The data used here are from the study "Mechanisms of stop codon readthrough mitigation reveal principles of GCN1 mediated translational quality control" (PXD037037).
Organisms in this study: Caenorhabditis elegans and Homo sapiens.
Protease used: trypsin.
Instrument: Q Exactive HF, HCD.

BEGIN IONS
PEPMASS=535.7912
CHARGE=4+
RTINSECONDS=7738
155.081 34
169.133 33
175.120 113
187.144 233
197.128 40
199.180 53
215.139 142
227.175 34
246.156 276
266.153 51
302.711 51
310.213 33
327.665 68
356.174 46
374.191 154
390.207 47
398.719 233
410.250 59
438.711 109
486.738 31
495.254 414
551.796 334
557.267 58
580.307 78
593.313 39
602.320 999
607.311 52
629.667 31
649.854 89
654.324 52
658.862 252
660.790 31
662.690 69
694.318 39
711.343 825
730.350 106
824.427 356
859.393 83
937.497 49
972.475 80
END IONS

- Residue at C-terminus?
  R, that is, arginine.

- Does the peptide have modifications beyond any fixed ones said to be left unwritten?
  No, none.

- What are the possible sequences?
  * GPVREGDILTLLESEREAR (99%)

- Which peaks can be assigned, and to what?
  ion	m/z
y10(2+)	602.32
b7	711.34
y8(2+)	495.25
b8	824.43
y9(2+)	551.80
y2	246.16
y11(2+)	658.86
int(LT-CO)	187.14
y6(2+)	374.19
int(LT)	215.14
y1	175.12
y7(2+)	438.71
y6-NH3	730.35
y11-H2O(2+)	649.85
y7-NH3	859.39
y8-NH3	972.48
y17(3+)	662.69
b4	410.25
int(IL-CO)	199.18
int(PVREGD)	654.32
y4(2+)	266.15
b7(2+)	356.17
int(PV)	197.13
b7-NH3	694.32
y10-H2O(2+)	593.31
int(IL)	227.18
b2	155.08
int(PV-CO)	169.13
y16(3+)	629.67
y8-NH3(2+)	486.74

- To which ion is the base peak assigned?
  The ion observed at m/z 602.320 is y10(2+). It represents the last 10 residues (TLLESEREAR), charge 2+.

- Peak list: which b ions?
  b2, b4, b7 and b8.

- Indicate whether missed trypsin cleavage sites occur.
  2, namely after R4 and R16.